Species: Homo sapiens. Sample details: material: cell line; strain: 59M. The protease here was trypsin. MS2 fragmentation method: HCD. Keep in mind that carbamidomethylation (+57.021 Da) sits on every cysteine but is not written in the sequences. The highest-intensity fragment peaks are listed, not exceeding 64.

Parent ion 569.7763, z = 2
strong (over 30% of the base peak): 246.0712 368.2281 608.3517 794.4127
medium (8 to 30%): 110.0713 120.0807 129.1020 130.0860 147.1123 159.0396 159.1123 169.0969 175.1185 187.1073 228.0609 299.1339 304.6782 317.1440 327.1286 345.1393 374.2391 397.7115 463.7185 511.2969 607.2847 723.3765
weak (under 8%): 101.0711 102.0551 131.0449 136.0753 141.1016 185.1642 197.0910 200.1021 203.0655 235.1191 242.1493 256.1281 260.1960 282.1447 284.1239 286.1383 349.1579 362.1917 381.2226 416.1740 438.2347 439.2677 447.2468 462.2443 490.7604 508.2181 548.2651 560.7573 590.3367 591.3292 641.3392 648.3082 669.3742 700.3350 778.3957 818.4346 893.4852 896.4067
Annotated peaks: 147.1123 [y1] | 260.1960 [y2] | 374.2391 [y3] | 511.2969 [y4] | 608.3517 [y5] | 304.6782 [y5^2] | 723.3765 [y6] | 362.1917 [y6^2] | 794.4127 [y7] | 397.7115 [y7^2] | 893.4852 [y8] | 447.2468 [y8^2] | 490.7604 [y9^2] | 159.0396 [b1] | 246.0712 [b2] | 345.1393 [b3] | 416.1740 [b4] | 129.1020 [y1-18] | 130.0860 [y1-17] | 591.3292 [y5-17] | 438.2347 [y8-18^2] | 228.0609 [b2-18] | 327.1286 [b3-18] | 131.0449 [a1] | 317.1440 [a3] | 159.1123 [internal SV-28] | 169.0969 [internal SV-18] | 187.1073 [internal SV] | 235.1191 [internal PH] | 284.1239 [internal ADP] | 286.1383 [internal VAD] | 349.1579 [internal PHN] | 462.2443 [internal PHNL] | 110.0713 [imm. H]
ID: [+43.0058]-DSVADPHNLK (prob. 0.99)
Modified residues: carbamylation on the N-terminus; Molecular formula: C47H75N15O18; Theoretical neutral mass: 1137.5415 Da; Backbone bonds with an ion: 9 of 9; Stretches of unproven order: none